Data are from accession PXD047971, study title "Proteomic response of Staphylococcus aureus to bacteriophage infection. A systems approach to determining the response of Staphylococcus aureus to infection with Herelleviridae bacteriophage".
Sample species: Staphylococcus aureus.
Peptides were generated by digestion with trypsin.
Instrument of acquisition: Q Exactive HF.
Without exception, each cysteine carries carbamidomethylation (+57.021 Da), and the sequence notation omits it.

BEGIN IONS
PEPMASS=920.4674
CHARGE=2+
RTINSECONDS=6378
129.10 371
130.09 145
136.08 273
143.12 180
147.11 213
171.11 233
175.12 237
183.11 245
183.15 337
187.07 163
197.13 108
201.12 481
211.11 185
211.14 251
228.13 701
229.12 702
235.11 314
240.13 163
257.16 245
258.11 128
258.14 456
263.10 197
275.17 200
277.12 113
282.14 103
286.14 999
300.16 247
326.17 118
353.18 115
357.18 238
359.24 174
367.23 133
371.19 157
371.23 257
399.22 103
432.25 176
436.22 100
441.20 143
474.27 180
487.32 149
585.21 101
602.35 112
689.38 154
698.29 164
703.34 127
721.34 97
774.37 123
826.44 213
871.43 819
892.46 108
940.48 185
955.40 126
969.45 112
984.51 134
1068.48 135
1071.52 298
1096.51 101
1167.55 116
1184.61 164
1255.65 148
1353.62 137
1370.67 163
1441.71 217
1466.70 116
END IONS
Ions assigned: y1-H2O (129.10); y1-NH3 (130.09); y1 (147.11); a2 (201.12); b2-H2O (211.11); b2 (229.12); y2-H2O (257.16); int. ADA (258.11); a3 (258.14); y2 (275.17); int. EGL-H2O (282.14); b3 (286.14); int. EGL (300.16); int. GLAD (357.18); int. EGLA (371.19); a4 (371.23); b4 (399.22); y4 (487.32); y5 (602.35); y6 (689.38); b15-H2O(2+) (774.37); y7 (826.44); y8 (940.48); y9 (1071.52); y10 (1184.61); y11 (1255.65); b13 (1353.62); y12 (1370.67); y13 (1441.71); b14 (1466.70)
Possible identities:
1) VEGLADALMNHSDLVQK: very high, 99%
Mods: none
Molecular formula: C78H130N22O27S
Error: +0.3 ppm
Cleavages seen: 15 of 16
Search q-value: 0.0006
Precursor neutral mass: 1838.920 Da
Residues the ladder does not order: V1-E2